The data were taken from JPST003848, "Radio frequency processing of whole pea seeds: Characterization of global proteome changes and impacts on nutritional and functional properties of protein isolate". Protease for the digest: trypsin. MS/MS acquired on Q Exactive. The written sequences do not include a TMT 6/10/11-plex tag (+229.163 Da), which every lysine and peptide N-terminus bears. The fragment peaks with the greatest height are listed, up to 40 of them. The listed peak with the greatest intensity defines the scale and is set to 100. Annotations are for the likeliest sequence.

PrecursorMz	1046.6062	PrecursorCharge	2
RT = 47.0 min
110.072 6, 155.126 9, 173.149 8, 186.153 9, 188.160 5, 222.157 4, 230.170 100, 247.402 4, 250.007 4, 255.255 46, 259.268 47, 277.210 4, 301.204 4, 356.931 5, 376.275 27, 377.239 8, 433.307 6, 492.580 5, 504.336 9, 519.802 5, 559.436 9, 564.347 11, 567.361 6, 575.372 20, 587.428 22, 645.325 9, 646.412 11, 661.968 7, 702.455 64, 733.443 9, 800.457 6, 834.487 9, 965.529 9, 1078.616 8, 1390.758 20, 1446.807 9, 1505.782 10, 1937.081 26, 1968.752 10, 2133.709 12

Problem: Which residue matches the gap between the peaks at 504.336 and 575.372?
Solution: The step is 71.036; alanine (A) has residue mass 71.037 and matches it.

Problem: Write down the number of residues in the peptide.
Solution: 14 residues.

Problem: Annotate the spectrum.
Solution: cleaved tag at 230.170; y1 at 376.275; y2 at 504.336; a1 at 559.436; b7^2+ at 564.347; y3 at 575.372; b1 at 587.428; y4 at 646.412; b2 at 702.455; y5 at 733.443; y6 at 834.487; y7 at 965.529; y8 at 1078.616; y12 at 1390.758; b10 at 1446.807; y13 at 1505.782

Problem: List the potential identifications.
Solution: {"KDGPASLMTSAAQK": "99%"}

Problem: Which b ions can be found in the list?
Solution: b1, b2, b7 and b10.